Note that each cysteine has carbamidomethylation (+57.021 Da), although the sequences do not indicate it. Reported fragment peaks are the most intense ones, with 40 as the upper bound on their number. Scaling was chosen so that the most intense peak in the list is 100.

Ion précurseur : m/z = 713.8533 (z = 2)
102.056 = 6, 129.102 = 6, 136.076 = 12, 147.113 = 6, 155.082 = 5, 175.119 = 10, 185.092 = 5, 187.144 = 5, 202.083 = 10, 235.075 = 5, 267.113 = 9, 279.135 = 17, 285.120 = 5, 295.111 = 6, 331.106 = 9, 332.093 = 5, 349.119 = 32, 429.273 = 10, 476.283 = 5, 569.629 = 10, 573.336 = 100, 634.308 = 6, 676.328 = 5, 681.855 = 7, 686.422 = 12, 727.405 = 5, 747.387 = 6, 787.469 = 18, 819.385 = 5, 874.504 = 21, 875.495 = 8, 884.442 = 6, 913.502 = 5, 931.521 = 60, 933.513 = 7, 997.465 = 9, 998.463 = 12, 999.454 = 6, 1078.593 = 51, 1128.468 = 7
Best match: NSM(ox)FGSTIPSTLR [confident, 99%]
Elemental formula: C60H99N17O21S; Theoretical neutral mass: 1425.6922 Da; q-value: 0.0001; Precursor neutral mass: 1425.692 Da; Order not fixed by the main ion series: N1-S2, S10-L12
Peak annotations:
y1: 175.119
int(PS): 185.092
b2: 202.083
int(SM(ox)): 235.075
b3-CH4SO: 285.120
int(M(ox)F): 295.111
b3-H2O: 331.106
b3-NH3: 332.093
b3: 349.119
y4: 476.283
y5: 573.336
parent-CH4SO++: 681.855
y6: 686.422
y7: 787.469
y8: 874.504
y9: 931.521
y10: 1078.593

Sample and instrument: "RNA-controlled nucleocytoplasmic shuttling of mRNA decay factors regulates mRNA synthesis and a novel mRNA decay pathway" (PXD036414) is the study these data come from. The material is from Saccharomyces cerevisiae. Experimental condition: treatment: anti-FLAG pull-down (bait Xrn1-FLAG); extract: SDS-PAGE in-gel tryptic digest. Proteins were proteolysed with trypsin. The mass spectrometer used was Q Exactive, with HCD as the fragmentation method.